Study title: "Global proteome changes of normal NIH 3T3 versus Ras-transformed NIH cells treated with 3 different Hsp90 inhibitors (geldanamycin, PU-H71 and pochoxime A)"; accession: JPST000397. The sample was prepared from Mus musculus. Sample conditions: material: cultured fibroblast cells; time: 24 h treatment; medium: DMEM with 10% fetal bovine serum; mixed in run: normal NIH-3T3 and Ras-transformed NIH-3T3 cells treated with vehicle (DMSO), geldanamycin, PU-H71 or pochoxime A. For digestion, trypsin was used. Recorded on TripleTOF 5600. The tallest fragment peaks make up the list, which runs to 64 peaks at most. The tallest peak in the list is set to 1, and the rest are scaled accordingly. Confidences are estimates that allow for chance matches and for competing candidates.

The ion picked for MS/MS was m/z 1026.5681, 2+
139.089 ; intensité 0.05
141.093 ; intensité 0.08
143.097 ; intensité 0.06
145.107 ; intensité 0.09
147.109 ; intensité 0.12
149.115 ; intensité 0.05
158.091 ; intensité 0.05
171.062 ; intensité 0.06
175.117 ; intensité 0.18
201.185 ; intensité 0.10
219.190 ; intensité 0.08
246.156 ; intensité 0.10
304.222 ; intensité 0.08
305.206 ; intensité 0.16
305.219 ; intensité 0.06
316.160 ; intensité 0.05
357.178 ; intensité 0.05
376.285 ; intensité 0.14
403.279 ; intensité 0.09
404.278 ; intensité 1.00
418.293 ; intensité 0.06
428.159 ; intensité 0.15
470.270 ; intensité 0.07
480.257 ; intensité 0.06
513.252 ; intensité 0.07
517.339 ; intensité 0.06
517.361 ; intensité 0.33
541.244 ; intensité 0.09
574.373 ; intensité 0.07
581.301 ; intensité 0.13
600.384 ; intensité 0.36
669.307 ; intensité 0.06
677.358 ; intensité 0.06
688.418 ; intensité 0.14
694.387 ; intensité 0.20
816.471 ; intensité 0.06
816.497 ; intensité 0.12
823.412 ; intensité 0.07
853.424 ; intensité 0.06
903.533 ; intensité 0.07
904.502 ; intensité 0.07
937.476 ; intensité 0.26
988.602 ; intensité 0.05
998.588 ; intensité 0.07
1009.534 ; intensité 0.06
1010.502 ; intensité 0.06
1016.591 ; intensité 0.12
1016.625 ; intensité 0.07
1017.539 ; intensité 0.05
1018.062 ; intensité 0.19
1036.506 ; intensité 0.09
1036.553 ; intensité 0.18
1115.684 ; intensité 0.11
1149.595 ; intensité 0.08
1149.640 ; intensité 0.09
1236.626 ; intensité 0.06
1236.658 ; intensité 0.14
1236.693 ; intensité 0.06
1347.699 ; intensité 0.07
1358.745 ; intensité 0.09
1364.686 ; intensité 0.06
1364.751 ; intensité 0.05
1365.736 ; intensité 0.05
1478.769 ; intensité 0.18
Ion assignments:
175.12: y1
246.16: y2
480.26: y4
581.30: y5
694.39: y6
937.48: y8
1036.55: y9
1149.64: y10
1236.66: y11
1478.77: y13
404.28: b1
517.36: b2
688.42: b4
816.50: b5
903.53: b6
1016.59: b7
1115.68: b8
1358.75: b10
158.09: y1-NH3
316.16: y3-NH3
677.36: y6-NH3
1347.70: y12-NH3
998.59: b7-H2O
376.29: a1
1018.06: precursor-NH3 2+
357.18: internal-NEL
Top candidate: (+304.21)-VIGNQSLVNELTFSAR
Confidence in the match: 0.99
Alternatives: nothing close
Modifications: an iTRAQ 8-plex tag on the N-terminus
Elemental formula: C83[13C]7H150N25[15N]O28
Calculated mass: 2051.1318 Da
Intensity explained: 58%
Order taken from the database: N9-E10, F13-S14